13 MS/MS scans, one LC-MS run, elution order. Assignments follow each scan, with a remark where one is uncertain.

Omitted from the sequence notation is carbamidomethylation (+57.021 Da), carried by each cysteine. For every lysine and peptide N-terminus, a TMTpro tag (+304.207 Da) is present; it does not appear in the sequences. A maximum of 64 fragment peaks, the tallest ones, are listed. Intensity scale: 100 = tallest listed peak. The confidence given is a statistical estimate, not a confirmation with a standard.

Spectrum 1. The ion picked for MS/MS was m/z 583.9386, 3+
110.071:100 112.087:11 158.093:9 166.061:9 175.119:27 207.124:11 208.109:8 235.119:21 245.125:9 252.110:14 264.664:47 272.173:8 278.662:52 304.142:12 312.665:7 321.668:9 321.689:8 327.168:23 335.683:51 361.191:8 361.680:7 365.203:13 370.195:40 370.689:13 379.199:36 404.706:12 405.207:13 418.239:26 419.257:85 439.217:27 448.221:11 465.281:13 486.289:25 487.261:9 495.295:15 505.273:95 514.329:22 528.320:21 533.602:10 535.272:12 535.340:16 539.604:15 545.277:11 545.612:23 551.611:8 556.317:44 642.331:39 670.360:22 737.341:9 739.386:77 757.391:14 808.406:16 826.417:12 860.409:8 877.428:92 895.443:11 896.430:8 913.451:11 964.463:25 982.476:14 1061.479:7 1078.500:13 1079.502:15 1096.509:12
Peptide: NHNSSS[Phospho]PHSGVSR - 98%
PTMs: phosphorylation on S6
Molecular formula: C61[13C]7H110N23[15N]2O27P
Species: Homo sapiens
Annotated peaks:
110.071  Imm-H
505.273  y5
419.257  b1
739.386  y7
278.662  b2^2
335.683  b3^2
556.317  b2
370.195  y7^2
642.331  y6
379.199  b4^2
175.119  y1
418.239  y4
327.168  b3-NH3^2
670.360  b3
235.119  int PH
528.320  a2
808.406  y8-H3PO4
982.476  y10-H3PO4
252.110  int HN
757.391  b4
370.689  b4-NH3^2
404.706  y8-H3PO4^2
826.417  b5-H2O
1096.509  y11-H3PO4
112.087  Imm-R-NH3
207.124  int PH-CO
895.443  y9-H3PO4
448.221  y9-H3PO4^2
913.451  b6-H3PO4
245.125  y2-NH3
487.261  y5-H2O
321.668  y6^2
158.093  y1-NH3
361.191  y7-H2O^2
361.680  y7-NH3^2
312.665  y6-H2O^2

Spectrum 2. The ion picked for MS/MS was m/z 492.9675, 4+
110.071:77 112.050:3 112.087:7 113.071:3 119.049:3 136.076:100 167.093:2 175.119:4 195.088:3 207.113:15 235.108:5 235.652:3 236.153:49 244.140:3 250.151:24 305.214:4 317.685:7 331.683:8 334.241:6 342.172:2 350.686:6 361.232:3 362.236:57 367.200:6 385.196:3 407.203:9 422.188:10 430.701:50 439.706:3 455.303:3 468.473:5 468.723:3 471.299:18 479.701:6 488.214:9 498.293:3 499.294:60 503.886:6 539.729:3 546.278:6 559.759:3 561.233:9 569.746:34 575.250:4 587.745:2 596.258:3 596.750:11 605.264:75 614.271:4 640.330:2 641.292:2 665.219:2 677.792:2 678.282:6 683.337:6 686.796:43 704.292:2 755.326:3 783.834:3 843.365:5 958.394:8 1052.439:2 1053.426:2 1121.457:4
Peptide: GHYAYDCHRYS[Phospho]R - 95%
PTMs: phosphorylation on S11
Molecular formula: C76[13C]7H119N24[15N]2O26PS
Species: Homo sapiens
Annotated peaks:
136.076  Imm-Y
110.071  Imm-H
605.264  y9-H3PO4^2
499.294  b2
362.236  b1
430.701  y6-H3PO4^2
686.796  y10-H3PO4^2
569.746  y8-H3PO4^2
250.151  b2^2
471.299  a2
207.113  int YA-CO
488.214  y7-H3PO4^2
407.203  y3-H3PO4
331.683  b3^2
112.087  Imm-R-NH3
350.686  y5-H3PO4^2
334.241  a1
367.200  b4^2
468.473  prec-H3PO4^4
235.108  int YA
175.119  y1
305.214  tag ion
244.140  y2-H3PO4
468.723  prec-H3PO4^4 M+1
755.326  y11-H3PO4^2

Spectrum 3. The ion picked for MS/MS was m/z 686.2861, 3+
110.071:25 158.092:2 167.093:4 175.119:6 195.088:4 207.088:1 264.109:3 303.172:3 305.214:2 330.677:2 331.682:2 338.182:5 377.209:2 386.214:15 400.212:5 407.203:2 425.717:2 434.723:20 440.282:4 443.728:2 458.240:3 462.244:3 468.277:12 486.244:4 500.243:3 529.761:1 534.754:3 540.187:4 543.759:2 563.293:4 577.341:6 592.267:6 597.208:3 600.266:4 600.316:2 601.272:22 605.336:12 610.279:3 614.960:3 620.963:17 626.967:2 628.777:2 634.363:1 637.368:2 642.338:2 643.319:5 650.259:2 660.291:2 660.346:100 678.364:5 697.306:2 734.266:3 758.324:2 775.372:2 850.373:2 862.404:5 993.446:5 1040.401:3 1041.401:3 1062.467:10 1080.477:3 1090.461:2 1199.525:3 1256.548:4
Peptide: YHGHS[Phospho]MSDPGVS[Phospho]YR - 90%
PTMs: phosphorylation on S5 and phosphorylation on S12
Molecular formula: C76[13C]7H124N22[15N]2O31P2S
Annotated peaks:
660.346  y6-H3PO4
110.071  Imm-H
601.272  b8-H3PO4^2
434.723  b5-H3PO4^2
605.336  b2
468.277  b1
175.119  y1
577.341  a2
993.446  y9-H3PO4
338.182  y2
862.404  y8-H3PO4
400.212  b4^2
195.088  int HG
440.282  a1
167.093  int HG-CO
563.293  y5-H3PO4
500.243  b6-H3PO4^2
303.172  b2^2
543.759  b7-H3PO4^2
775.372  y7-H3PO4
407.203  y3-H3PO4
331.682  b3^2
758.324  y6
650.259  b8^2
305.214  tag ion
330.677  y6-H3PO4^2
158.092  y1-NH3
634.363  a3

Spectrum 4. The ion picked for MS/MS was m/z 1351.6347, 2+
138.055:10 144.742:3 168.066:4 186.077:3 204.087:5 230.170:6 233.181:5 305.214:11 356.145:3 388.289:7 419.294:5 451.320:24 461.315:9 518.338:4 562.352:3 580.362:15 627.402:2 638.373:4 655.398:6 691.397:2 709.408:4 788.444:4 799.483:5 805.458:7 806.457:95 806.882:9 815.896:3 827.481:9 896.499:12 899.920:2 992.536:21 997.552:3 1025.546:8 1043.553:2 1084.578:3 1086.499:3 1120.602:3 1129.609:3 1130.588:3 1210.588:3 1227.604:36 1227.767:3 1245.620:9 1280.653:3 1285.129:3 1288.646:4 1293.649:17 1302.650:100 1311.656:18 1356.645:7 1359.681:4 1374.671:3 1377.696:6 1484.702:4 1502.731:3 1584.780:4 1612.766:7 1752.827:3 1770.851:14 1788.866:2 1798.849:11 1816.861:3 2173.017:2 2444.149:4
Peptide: RGHTASES[Phospho]DEQQWPEEK - 85%; or RGHTAS[Phospho]ESDEQQWPEEK - 10%
PTMs: phosphorylation on S8
Molecular formula: C99[13C]14H175N28[15N]4O42P
Species: Homo sapiens
Annotated peaks under the best match:
1302.650  prec-H3PO4^2
806.457  y4
1227.604  b9-H3PO4
451.320  y1
992.536  y5
580.362  y2
896.499  b6-H2O
305.214  tag ion
1798.849  b13-H3PO4
806.882  b12-H3PO4^2
461.315  b1
827.481  b5
1025.546  b7-H2O
1612.766  b12-H3PO4
1356.645  b10-H3PO4
655.398  b3
1377.696  y8
799.483  a5
788.444  y4-H2O
709.408  y3
1484.702  b11-H3PO4
518.338  b2
638.373  b3-NH3
1359.681  y8-H2O
356.145  int PEE
1120.602  y6
562.352  y2-H2O
1043.553  b7
691.397  y3-H2O
899.920  b13-H3PO4^2
627.402  a3

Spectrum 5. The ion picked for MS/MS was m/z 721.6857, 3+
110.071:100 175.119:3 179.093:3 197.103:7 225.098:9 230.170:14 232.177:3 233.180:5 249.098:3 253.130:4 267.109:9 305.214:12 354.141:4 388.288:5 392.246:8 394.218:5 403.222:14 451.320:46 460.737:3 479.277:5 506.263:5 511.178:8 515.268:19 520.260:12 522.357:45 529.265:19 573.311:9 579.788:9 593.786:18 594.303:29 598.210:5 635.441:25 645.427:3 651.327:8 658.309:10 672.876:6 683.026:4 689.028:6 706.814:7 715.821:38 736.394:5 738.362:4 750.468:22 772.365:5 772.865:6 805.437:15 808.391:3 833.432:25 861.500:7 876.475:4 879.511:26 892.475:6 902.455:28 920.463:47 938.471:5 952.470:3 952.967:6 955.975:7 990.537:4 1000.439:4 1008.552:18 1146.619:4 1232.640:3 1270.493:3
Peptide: SSDGS[Phospho]LSHEEDLAK - 95%; or SSDGSLS[Phospho]HEEDLAK - 5%
PTMs: phosphorylation on S5
Molecular formula: C75[13C]14H146N19[15N]4O36P
Species: Homo sapiens
Annotated peaks under the best match:
110.071  Imm-H
920.463  b7-H3PO4
451.320  y1
522.357  y2
715.821  b11-H3PO4^2
594.303  b3
879.511  y5
833.432  b6-H3PO4
635.441  y3
750.468  y4
529.265  b8-H3PO4^2
593.786  b9-H3PO4^2
1008.552  y6
305.214  tag ion
658.309  b10-H3PO4^2
573.311  y7^2
267.109  int HE
225.098  int SH
511.178  int HEED
392.246  b1
651.327  b4
197.103  int SH-CO
861.500  y5-H2O
689.028  prec-H3PO4^3
772.865  b12-H3PO4^2 M+1
479.277  b2
736.394  y11-H3PO4^2
772.365  b12-H3PO4^2
354.141  int SHE
990.537  y6-H2O
1000.439  b7-H2O
1232.640  y8
249.098  int HE-H2O

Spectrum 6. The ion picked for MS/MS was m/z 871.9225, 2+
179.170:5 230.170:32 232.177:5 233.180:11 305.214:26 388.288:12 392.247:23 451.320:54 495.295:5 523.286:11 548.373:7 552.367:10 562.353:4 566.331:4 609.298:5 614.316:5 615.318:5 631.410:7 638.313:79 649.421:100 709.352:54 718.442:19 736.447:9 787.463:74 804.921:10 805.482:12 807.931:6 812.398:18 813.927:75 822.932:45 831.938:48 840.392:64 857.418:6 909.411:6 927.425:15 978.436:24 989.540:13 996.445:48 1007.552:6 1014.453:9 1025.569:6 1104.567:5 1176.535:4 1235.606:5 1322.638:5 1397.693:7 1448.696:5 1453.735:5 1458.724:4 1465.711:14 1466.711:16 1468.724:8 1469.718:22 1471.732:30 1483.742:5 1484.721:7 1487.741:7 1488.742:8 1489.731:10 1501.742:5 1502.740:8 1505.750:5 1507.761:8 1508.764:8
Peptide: SMDAMSS[Phospho]PTK - 98%
PTMs: phosphorylation on S7
Molecular formula: C57[13C]14H122N13[15N]4O26PS2
Species: Homo sapiens
Annotated peaks:
649.421  y3
638.313  b3
840.392  b5
451.320  y1
709.352  b4
996.445  b7-H3PO4
822.932  prec-H3PO4^2
305.214  tag ion
392.247  b1
718.442  y4-H3PO4
812.398  a5
927.425  b6
805.482  y5-H3PO4
523.286  b2
552.367  y2
631.410  y3-H2O
1007.552  y7-H3PO4
909.411  b6-H2O
495.295  a2

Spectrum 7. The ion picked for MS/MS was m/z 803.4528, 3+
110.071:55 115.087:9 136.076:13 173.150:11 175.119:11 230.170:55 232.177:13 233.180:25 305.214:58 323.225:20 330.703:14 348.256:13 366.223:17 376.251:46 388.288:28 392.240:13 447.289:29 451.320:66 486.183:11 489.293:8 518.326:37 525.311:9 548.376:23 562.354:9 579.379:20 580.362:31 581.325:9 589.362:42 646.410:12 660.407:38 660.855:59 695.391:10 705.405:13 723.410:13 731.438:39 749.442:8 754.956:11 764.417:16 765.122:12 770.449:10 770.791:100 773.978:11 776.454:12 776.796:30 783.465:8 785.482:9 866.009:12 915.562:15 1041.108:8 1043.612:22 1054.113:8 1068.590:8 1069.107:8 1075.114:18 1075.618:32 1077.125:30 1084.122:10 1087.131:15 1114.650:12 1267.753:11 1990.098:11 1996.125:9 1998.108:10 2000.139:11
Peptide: AAAAAAALQAKS[Phospho]DEK - 99%
PTMs: phosphorylation on S12
Molecular formula: C83[13C]21H178N21[15N]6O34P
Species: Homo sapiens
Annotated peaks:
770.791  prec-H3PO4^3
451.320  y1
305.214  tag ion
376.251  b1
589.362  b4
731.438  b6
660.407  b5
518.326  b3
580.362  y2
447.289  b2
1043.612  b9
764.417  y4-H3PO4
915.562  b8
348.256  a1
1114.650  b10
866.009  b13-H3PO4^2
773.978  b11^2
1267.753  y6-H3PO4
754.956  y8-H3PO4^2
695.391  y3
562.354  y2-H2O

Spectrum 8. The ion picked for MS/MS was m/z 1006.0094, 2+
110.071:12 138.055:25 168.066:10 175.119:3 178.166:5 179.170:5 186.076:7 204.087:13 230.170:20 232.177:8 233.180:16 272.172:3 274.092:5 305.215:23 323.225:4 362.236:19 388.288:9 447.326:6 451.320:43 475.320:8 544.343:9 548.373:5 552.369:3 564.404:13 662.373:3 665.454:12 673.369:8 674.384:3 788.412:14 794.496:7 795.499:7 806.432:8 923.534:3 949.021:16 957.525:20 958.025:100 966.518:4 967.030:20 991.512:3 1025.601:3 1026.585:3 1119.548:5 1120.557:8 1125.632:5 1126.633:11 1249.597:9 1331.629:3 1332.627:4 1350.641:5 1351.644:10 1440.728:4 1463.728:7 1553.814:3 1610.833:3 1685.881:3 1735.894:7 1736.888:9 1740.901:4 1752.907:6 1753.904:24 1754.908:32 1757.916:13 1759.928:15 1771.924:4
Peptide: GLS[Phospho]EDTTEETLK - 99%
PTMs: phosphorylation on S3
Molecular formula: C70[13C]14H142N15[15N]4O34P
Species: Homo sapiens
Annotated peaks:
451.320  y1
305.215  tag ion
362.236  b1
788.412  b5-H3PO4
564.404  y2
665.454  y3
544.343  b3-H3PO4
475.320  b2
794.496  y4
447.326  a2
1119.548  b8-H3PO4
1125.632  y7
923.534  y5

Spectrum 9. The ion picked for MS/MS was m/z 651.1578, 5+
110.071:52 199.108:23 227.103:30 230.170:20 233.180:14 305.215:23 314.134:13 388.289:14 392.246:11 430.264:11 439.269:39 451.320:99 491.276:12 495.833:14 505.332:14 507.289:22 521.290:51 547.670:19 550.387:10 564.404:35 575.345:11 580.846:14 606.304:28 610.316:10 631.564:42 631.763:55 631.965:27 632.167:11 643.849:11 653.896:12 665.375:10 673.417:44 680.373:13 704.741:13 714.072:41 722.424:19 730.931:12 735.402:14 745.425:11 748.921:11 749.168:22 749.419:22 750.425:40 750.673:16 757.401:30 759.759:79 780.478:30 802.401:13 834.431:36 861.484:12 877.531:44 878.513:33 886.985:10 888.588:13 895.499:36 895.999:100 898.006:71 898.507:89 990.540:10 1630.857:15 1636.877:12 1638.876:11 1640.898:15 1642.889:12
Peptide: SEPFS[Phospho]PSLRPEPPKHPESIK - 90%
PTMs: phosphorylation on S5
Molecular formula: C126[13C]21H235N30[15N]6O43P
Species: Homo sapiens
Annotated peaks:
451.320  y1
631.763  prec-H3PO4^5 M+1
110.071  Imm-H
521.290  b2
877.531  y5
631.564  prec-H3PO4^5
439.269  y5^2
834.431  b5-H3PO4
564.404  y2
780.478  y4
757.401  b11-H3PO4^2
631.965  prec-H3PO4^5 M+2
305.215  tag ion
547.670  y9^3
314.134  int PES
680.373  int PSLRPE
430.264  y5-H2O^2
632.167  prec-H3PO4^5 M+3
392.246  b1

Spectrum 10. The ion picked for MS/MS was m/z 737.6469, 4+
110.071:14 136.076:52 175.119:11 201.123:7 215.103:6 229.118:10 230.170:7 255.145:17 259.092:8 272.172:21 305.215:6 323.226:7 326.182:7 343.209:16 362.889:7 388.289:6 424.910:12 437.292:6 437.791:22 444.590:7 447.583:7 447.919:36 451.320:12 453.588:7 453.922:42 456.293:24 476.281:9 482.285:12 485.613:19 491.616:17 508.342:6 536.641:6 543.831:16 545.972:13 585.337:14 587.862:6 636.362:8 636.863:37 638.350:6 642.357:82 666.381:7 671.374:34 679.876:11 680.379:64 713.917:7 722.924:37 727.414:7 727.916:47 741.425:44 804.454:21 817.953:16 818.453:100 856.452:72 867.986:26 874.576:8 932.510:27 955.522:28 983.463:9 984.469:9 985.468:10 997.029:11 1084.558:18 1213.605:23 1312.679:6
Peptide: KHPDADSLYVEEVDVGEIAPR - 99%
PTMs: only the fixed ones
Molecular formula: C118[13C]14H209N29[15N]4O42
Species: Homo sapiens
Annotated peaks:
818.453  b9^2
642.357  y6
856.452  y8
680.379  b7^2
136.076  Imm-Y
727.916  b8-H2O^2
741.425  y7
453.922  b7^3
636.863  b6^2
671.374  b7-H2O^2
955.522  y9
932.510  b11^2
867.986  b10^2
456.293  y4
1213.605  y11
437.791  b2^2
272.172  y2
1084.558  y10
491.616  b8^3
255.145  y2-NH3
543.831  b4^2
343.209  y3
585.337  y5
110.071  Imm-H
545.972  b9^3
424.910  b6^3
997.029  b12^2
175.119  y1
229.118  int VE
259.092  int EE
874.576  b2
362.889  b4^3
201.123  int SL
326.182  y3-NH3
215.103  int VD
1312.679  y12
305.215  tag ion

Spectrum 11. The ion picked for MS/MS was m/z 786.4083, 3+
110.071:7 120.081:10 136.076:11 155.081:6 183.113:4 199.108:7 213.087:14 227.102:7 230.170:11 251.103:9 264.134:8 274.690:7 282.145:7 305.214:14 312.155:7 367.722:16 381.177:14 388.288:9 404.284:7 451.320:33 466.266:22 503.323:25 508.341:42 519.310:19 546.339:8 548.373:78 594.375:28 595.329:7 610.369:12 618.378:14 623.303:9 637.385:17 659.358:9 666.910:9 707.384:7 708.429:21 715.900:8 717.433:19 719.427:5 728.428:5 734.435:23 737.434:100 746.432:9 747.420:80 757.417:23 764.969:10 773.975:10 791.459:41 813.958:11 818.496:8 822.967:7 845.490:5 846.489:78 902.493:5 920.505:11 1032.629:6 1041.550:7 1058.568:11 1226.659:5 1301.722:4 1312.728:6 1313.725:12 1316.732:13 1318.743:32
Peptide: VDVEVPDVS[Phospho]LEGPEGK - 99%
PTMs: phosphorylation on S9
Molecular formula: C88[13C]14H168N19[15N]4O37P
Species: Homo sapiens
Annotated peaks:
747.420  b4
846.489  b5
508.341  y2
791.459  y5
451.320  y1
734.435  y4
519.310  b2
637.385  y3
367.722  y4^2
305.214  tag ion
618.378  b3
1058.568  b7
920.505  y6
818.496  a5
312.155  int VPD
404.284  b1
707.384  y11-H3PO4^2
719.427  a4
902.493  y6-H2O
1226.659  b9-H3PO4

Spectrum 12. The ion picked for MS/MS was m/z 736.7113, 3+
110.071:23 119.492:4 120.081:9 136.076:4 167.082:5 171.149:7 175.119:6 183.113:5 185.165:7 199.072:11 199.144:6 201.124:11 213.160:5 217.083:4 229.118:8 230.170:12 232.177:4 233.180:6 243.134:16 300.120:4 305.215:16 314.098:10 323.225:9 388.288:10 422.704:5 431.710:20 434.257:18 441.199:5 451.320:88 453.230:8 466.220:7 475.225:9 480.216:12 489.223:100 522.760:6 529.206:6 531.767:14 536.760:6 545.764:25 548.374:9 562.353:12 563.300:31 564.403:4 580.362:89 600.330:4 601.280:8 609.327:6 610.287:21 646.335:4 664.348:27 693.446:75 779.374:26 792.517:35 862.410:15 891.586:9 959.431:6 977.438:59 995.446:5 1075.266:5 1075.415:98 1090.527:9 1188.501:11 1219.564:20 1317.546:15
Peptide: EETDT[Phospho]DLEVVLEK - 99%
PTMs: phosphorylation on T5
Molecular formula: C80[13C]14H157N16[15N]4O37P
Species: Homo sapiens
Annotated peaks:
1075.415  b6
580.362  y2
451.320  y1
693.446  y3
977.438  b6-H3PO4
792.517  y4
563.300  b2
664.348  b3
779.374  b4
1219.564  b8-H3PO4
434.257  b1
243.134  int LE
305.215  tag ion
1317.546  b8
862.410  b5-H3PO4
562.353  y2-H2O
201.124  int DL-CO
199.072  int TD-H2O
1188.501  b7
891.586  y5
1090.527  b7-H3PO4
229.118  int DL
171.149  int VV-CO
185.165  int VL-CO
199.144  int VV
213.160  int VL
646.335  b3-H2O
217.083  int TD

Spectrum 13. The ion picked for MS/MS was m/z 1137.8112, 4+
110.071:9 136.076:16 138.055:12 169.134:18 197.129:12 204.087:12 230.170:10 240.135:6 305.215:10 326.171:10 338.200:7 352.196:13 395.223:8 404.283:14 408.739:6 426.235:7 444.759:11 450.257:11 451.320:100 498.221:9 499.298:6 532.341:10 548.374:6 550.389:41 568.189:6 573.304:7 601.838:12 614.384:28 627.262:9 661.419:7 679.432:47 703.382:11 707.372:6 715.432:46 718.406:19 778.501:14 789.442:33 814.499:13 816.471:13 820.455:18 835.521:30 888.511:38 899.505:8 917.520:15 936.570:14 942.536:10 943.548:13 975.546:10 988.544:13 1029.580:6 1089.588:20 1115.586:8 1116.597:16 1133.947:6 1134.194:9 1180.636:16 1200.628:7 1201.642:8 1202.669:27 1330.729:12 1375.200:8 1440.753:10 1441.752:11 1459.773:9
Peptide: GHGFITPADGGPDIFLHIS[Phospho]DVEGEYVPVEGDEVTYK - 65%; or GHGFIT[Phospho]PADGGPDIFLHISDVEGEYVPVEGDEVTYK - 10%; or GHGFITPADGGPDIFLHISDVEGEY[Phospho]VPVEGDEVTYK - 10%
Species: Homo sapiens
Annotated peaks under the best match:
451.320  y1
715.432  y3
614.384  y2
136.076  Imm-Y
917.520  b6
943.548  y5
814.499  y4
816.471  b5
352.196  b4^2
1441.752  y10 M+1
450.257  b6-H2O^2
703.382  b4
305.215  tag ion
326.171  int PDI
1440.753  y10
110.071  Imm-H
627.262  int PVEGDE
498.221  int PVEGD
899.505  b6-H2O
1115.586  y7
1200.628  b9
499.298  b2
408.739  b5^2

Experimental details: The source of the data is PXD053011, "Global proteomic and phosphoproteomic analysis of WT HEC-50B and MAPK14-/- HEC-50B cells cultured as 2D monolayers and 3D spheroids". The sample was taken from Homo sapiens. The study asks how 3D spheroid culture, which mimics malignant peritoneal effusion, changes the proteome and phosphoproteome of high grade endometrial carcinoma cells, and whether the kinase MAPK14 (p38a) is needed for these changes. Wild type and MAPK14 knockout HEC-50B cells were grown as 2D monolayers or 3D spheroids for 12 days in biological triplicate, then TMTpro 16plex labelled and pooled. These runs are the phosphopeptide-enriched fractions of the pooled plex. Sample details: strain: HEC-50B; material: cells; time: 12 days culture; extract: phosphopeptides (Fe-NTA enrichment); mixed conditions: wild type and MAPK14 knockout, 2D monolayer and 3D spheroid; fraction: 4. Proteins were cut into peptides with trypsin. The fragmentation method was HCD, and the measurements were made on Orbitrap Exploris 480.